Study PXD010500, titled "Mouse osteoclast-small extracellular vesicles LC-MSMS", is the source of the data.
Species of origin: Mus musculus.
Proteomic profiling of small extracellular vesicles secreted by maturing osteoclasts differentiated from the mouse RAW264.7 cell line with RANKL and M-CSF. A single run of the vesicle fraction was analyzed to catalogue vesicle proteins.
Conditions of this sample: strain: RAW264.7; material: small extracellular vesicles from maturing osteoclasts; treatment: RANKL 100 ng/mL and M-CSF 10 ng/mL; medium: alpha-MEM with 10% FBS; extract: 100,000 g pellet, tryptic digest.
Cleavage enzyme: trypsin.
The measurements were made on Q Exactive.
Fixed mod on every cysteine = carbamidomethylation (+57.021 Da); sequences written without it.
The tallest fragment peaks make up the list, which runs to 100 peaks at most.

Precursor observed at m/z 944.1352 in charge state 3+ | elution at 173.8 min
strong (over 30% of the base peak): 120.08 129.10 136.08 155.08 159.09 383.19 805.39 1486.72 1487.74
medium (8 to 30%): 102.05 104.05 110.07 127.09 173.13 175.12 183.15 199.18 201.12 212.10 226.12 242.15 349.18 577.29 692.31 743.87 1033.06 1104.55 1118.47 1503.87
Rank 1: IQGCSAVTGEDLLPGIDWLLDDISSR, good
Matched intensity: 50%; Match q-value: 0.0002; Precursor neutral mass: 2829.384 Da; Residues the ladder does not order: I1-Q2, G3-D11, P14-D17, W18-L19, D22-I23
Ions assigned:
175.12: y1
349.18: y3
577.29: y5
692.31: y6
805.39: y7
1104.55: y9
1486.72: y13
743.87: y13(2+)
242.15: b2
1118.47: b11
383.19: internal PGID
102.05: Imm-E
159.09: Imm-W
1487.74: y13 isotope